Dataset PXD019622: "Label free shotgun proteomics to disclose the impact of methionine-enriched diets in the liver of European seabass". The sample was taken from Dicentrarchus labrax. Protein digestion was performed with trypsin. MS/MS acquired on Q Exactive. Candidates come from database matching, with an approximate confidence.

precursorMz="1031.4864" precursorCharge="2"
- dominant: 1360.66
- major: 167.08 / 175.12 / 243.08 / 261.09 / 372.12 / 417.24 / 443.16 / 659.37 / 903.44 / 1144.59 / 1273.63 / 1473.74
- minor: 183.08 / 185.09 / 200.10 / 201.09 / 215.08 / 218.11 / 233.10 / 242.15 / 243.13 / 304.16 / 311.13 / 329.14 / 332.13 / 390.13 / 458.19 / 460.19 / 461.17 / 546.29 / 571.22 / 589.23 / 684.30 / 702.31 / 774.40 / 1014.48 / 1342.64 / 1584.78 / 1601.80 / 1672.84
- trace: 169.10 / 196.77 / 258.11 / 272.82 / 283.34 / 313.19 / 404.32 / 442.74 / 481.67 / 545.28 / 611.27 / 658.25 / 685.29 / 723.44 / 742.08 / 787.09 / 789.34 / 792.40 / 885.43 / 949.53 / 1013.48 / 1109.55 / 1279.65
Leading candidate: EMEAQLSELQEDLELER [0.99]
Explained intensity: 87%
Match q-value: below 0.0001
From protein: Myosin-9 (LOC127357124, A0A8C4IEE6)
Observed mass: 2060.958 Da
Residues the ladder does not order: E1-M2, L9-Q10
Peak labels: 175.12 = y1, 183.08 = internal EA-H2O, 200.10 = internal AQ, 201.09 = internal EA, 233.10 = a2, 242.15 = internal QL, 243.08 = b2-H2O, 243.13 = internal EL, 258.11 = internal QE, 261.09 = b2, 304.16 = y2, 311.13 = internal EAQ-H2O, 313.19 = internal AQL, 329.14 = internal EAQ, 332.13 = internal MEA, 372.12 = b3-H2O, 390.13 = b3, 417.24 = y3, 443.16 = b4-H2O, 460.19 = internal MEAQ, 461.17 = b4, 546.29 = y4, 571.22 = b5-H2O, 589.23 = b5, 659.37 = y5, 684.30 = b6-H2O, 685.29 = b6-NH3, 702.31 = b6, 774.40 = y6, 789.34 = b7, 792.40 = y13-H2O(2+), 885.43 = y7-H2O, 903.44 = y7, 1013.48 = y8-H2O, 1014.48 = y8-NH3, 1144.59 = y9, 1273.63 = y10, 1342.64 = y11-H2O, 1360.66 = y11, 1473.74 = y12, 1584.78 = y13-NH3, 1601.80 = y13, 1672.84 = y14